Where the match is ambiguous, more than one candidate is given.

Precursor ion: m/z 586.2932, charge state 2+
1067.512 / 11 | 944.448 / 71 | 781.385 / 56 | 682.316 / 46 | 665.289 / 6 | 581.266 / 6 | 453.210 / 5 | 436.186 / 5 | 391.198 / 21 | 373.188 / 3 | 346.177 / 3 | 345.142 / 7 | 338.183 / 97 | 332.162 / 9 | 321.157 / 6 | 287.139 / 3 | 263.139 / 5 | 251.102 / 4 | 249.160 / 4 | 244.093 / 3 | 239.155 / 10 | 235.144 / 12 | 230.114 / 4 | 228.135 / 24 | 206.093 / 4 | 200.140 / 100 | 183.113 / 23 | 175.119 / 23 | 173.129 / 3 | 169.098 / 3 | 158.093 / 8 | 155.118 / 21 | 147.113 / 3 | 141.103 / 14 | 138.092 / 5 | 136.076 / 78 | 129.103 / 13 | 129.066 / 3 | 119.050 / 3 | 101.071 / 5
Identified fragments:
- 175.119: y1 +R
- 338.183: y2 +Y
- 453.210: y3 +D
- 581.266: y4 +Q
- 682.316: y5 +T
- 781.385: y6 +V
- 944.448: y7 +Y
- 228.135: b2 +NL
- 391.198: b3 +Y
- 158.093: y1-17
- 321.157: y2-17
- 436.186: y3-17
- 665.289: y5-17
- 373.188: b3-18
- 200.140: a2
- 230.114: int. TQ
- 235.144: int. YV-28
- 244.093: int. QD
- 263.139: int. YV
- 345.142: int. TQD
- 101.071: immonium Q
- 136.076: immonium Y
Best hit: NLYVTQDYR
ID confidence: confident
Mods: none
Precursor error: +4.2 ppm
Cleavages seen: 7 of 8
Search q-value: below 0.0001
Observed mass: 1170.572 Da
Residues whose order the peaks leave open: N1-L2

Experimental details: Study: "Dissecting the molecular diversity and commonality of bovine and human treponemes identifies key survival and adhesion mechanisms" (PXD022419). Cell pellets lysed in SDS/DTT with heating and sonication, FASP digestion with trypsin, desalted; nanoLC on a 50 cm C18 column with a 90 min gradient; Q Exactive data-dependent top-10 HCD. Experimental condition: material: cell pellet. Enzyme: trypsin. Source instrument: Q Exactive.